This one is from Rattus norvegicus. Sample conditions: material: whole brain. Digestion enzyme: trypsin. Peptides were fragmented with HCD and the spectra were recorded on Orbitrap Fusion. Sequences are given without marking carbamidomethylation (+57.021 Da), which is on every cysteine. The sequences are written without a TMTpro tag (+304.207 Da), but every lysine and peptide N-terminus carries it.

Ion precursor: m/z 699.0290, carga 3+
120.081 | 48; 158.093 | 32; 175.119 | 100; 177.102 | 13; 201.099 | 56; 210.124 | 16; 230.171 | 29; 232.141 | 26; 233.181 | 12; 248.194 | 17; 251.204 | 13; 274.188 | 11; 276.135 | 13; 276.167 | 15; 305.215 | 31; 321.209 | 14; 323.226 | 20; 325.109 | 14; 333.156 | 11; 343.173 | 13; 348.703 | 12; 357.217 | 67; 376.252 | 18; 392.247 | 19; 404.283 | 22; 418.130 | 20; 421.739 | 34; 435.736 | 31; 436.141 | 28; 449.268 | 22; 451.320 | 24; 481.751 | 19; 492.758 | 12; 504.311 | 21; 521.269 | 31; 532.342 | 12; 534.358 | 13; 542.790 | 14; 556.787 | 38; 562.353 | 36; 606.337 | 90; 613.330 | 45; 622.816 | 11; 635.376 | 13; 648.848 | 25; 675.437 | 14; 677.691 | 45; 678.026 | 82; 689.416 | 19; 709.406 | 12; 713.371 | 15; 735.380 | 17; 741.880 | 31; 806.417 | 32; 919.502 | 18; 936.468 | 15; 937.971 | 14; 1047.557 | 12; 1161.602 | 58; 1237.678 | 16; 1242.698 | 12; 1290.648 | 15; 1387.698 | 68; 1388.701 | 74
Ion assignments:
175.119: y(1)+
274.188: y(2)+
606.337: y(5)+
735.380: y(6)+
806.417: y(7)+
919.502: y(8)+
1047.557: y(10)+
1161.602: y(12)+
1290.648: y(13)+
1387.698: y(14)+
376.252: b(1)+
504.311: b(2)+
158.093: y(1)-NH3+
677.691: prec-CH4SO+++
333.156: internal-GFQ
120.081: immonium F
305.215: tag ion
678.026: prec-CH4SO+++ iso1
1388.701: y(14)+ iso1
Candidates, best first:
1. AQGM(ox)PEGGGALAEGFQVR (0.90)
PTMs: oxidation on M4
Elemental formula: C83[13C]7H144N24[15N]2O29S
Monoisotopic mass: 2094.0489 Da
Precursor error: +7.8 ppm
Bonds covered: 12 of 17
Protein match: Mitofusin-2 (Mfn2, Q8R500)
Protein positions: 317-334
Protein's organism: Rattus norvegicus